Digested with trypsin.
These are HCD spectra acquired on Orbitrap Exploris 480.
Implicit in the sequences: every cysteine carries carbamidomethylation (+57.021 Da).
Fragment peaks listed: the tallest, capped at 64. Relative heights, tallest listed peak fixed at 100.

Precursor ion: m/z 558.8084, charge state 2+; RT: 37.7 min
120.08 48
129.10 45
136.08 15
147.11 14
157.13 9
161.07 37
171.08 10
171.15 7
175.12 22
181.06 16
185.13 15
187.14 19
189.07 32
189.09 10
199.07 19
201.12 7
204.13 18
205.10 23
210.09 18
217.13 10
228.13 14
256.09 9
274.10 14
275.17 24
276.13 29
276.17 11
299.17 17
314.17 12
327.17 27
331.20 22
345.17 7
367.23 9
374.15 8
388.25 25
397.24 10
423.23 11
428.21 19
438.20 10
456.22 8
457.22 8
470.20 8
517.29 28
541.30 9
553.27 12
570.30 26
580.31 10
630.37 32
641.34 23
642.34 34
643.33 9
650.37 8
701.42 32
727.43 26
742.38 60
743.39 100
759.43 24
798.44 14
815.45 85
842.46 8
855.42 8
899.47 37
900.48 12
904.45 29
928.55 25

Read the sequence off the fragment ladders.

Neutral mass 1115.602 Da (precursor m/z 558.8084, 2+).

y ladder (C-terminus first), start = water + proton (19.018):
y1 147.11: +128.09 = K
y2 204.13: +57.02 = G
y3 275.17: +71.04 = A
y4 388.25: +113.08 = L/I
y5 517.29: +129.04 = E
y6 630.37: +113.08 = L/I
y7 701.42: +71.05 = A
y8 815.45: +114.03 = N
y9 928.55: +113.10 = L/I
Subtract the last y ion from the whole peptide (MH+): 188.06 = a gap, perhaps G + M

b series | from N-terminus | start H+ (1.007):
b2 189.07: +188.06 = a gap, perhaps G + M, or S + T
b 842.46: +653.39 = a gap that this step does not resolve
From the final b ion to the whole peptide (MH+ minus water): 256.14 = a gap, perhaps K + Q

So far the sequence reads [188.06 Da]LNALELAGK, with masses in place of the unread parts. L is written for L/I.

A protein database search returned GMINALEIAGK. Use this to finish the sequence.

188.06 Da is GM, whose residues add up to 188.062.
Peptide mass: 1115.601 Da (calculated).

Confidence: 0.99
Marked peaks: 147.11 y1; 204.13 y2; 275.17 y3; 388.25 y4; 517.29 y5; 630.37 y6; 701.42 y7; 815.45 y8; 928.55 y9; 189.07 b2; 842.46 b8; 129.10 y1-H2O; 798.44 y8-NH3; 470.20 b5-NH3; 161.07 a2; 299.17 INA internal; 314.17 ALE internal; 428.21 NALE internal